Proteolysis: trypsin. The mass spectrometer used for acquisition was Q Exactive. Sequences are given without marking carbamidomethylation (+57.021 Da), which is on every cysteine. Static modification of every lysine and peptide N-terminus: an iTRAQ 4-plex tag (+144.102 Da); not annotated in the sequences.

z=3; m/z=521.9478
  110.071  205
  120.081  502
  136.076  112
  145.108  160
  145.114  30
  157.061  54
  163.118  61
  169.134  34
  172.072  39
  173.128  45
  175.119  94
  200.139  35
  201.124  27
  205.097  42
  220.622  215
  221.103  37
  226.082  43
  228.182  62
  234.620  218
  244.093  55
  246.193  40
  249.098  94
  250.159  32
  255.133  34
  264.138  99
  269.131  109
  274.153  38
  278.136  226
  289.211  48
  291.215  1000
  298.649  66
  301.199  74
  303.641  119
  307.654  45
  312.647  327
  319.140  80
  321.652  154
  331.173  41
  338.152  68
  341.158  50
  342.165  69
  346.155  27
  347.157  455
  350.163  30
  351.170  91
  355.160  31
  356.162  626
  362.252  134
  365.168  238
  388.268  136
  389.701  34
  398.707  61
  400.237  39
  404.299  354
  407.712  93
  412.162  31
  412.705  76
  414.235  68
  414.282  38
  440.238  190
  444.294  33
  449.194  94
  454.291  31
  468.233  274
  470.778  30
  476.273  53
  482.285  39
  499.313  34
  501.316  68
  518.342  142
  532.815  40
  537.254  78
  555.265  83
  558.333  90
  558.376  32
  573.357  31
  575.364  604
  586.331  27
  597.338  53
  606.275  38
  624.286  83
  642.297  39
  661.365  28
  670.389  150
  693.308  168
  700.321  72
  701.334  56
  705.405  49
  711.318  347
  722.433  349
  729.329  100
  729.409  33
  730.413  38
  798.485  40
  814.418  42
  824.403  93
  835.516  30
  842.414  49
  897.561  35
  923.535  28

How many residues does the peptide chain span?
Peptide length = 12 residues.

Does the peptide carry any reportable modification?
No, there is none to report.

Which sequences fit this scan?
EGHSSSLFGNIK (prob. 0.99)

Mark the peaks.
imm(H): 110.071
imm(F): 120.081
intact tag: 145.108
GN internal: 172.072
SL-28 internal: 173.128
SL internal: 201.124
FG internal: 205.097
b3^2+: 234.620
b4-18^2+: 269.131
b1: 274.153
b4^2+: 278.136
y1: 291.215
b5-18^2+: 312.647
FGN internal: 319.140
b5^2+: 321.652
b2: 331.173
b6-18^2+: 356.162
b6^2+: 365.168
y2: 404.299
b7-18^2+: 412.705
a3: 440.238
b3: 468.233
y3-17: 501.316
y3: 518.342
b4-18: 537.254
b4: 555.265
y4-17: 558.333
y4: 575.364
b5-18: 624.286
b5: 642.297
a6: 701.334
y5-17: 705.405
b6-18: 711.318
y5: 722.433
b6: 729.329
a7: 814.418
b7-18: 824.403
y6: 835.516
b7: 842.414

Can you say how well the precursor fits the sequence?
That is an error of -5.2 ppm, since the calculated m/z is 521.9505.

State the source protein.
Mannosyl-oligosaccharide 1,2-alpha-mannosidase IA (Man1a1, P45700), residues 228 to 239; it is shared, with other genes numbering 1.